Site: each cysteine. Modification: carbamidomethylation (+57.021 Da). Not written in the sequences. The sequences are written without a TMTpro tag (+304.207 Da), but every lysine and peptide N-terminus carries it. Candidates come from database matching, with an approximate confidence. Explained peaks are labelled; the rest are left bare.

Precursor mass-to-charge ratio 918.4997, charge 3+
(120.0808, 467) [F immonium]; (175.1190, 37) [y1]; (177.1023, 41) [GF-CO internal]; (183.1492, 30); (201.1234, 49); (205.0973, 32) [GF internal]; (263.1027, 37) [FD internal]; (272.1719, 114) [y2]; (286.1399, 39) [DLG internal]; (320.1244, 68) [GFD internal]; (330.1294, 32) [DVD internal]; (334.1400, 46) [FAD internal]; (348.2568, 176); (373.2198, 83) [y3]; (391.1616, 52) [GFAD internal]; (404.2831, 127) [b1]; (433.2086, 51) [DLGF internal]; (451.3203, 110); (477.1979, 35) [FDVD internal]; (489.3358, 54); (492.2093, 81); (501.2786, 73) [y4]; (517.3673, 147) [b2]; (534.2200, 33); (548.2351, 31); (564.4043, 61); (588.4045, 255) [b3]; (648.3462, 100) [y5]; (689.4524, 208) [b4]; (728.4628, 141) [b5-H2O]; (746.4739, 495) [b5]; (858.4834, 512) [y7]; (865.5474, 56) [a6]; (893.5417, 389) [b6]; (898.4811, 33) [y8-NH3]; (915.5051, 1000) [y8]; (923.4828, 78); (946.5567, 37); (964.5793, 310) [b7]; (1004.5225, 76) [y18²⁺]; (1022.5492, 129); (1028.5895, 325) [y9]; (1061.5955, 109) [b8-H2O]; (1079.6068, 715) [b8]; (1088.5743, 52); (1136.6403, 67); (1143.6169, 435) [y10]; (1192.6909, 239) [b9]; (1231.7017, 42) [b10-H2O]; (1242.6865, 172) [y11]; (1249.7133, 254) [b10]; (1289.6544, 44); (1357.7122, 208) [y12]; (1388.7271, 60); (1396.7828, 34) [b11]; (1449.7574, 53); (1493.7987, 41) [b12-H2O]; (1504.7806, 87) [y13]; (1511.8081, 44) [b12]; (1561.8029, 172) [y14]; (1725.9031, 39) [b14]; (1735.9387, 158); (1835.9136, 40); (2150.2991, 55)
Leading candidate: VIATGFADLGFDVDIGPLFQTPR
Confidence in the match: secure, 99%
Next best: none in contention
Mods: only the fixed ones; Theoretical neutral mass: 2752.4761 Da; Precursor error: +0.4 ppm; Bond coverage: 21 of 22; Source protein: Methylmalonyl-CoA mutase, mitochondrial (Mmut, D3ZKG1); Residues: 716-738; Precursor neutral mass: 2752.477 Da; Residues the ladder does not order: P17-L18

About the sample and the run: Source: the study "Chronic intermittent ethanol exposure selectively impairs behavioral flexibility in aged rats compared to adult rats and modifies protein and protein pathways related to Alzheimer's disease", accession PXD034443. Organism: Rattus norvegicus. Experimental condition: material: hippocampus; time: young adult (8 weeks old at start); tmt mix: ethanol gavage and water gavage rats; fraction: 13. Digested with trypsin. Note that the instrument was Q Exactive HF.